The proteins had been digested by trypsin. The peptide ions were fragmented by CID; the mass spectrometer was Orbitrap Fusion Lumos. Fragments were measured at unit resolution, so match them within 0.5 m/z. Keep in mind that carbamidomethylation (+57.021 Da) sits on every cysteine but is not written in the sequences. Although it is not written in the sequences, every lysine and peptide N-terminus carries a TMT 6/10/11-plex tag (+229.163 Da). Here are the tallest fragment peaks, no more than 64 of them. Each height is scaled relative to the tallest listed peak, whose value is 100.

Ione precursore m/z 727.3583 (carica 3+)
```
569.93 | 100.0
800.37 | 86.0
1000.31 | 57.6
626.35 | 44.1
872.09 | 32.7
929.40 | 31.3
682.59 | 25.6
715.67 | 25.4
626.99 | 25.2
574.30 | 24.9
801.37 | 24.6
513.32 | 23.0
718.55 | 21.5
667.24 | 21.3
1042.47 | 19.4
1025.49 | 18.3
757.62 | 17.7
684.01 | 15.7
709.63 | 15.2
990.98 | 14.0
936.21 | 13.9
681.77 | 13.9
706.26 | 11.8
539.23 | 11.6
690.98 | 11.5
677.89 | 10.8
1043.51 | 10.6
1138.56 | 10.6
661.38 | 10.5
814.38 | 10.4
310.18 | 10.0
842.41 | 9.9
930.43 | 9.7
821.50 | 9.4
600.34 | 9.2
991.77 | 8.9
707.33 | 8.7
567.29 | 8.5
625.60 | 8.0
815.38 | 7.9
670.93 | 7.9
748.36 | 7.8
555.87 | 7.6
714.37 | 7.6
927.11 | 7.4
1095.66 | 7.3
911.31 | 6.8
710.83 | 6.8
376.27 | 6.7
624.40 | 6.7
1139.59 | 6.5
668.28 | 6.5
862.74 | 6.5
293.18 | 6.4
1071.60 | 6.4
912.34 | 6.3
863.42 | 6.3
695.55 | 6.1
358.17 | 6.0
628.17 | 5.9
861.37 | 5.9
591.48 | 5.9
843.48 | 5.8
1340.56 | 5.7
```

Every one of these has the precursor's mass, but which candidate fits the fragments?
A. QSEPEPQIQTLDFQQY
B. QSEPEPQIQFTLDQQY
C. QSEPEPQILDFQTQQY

QSEPEPQILDFQTQQY, labeled C.

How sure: 0.99
Annotated peaks: 310.18: y2; 539.23: y4; 667.24: y5; 814.38: y6; 929.40: y7; 1042.47: y8; 358.17: b1; 574.30: b3; 800.37: b5; 1025.49: b7; 1138.56: b8; 569.93: b8(2+); 626.35: b9(2+); 684.01: b10(2+); 757.62: b11(2+); 821.50: b12(2+); 872.09: b13(2+); 936.21: b14(2+); 1000.31: b15(2+); 293.18: y2-NH3; 911.31: y7-H2O; 748.36: b11-H2O(2+); 927.11: b14-H2O(2+); 990.98: b15-H2O(2+); 668.28: y5+i; 801.37: b5+i; 930.43: y7+i; 1043.51: y8+i; 1139.59: b8+i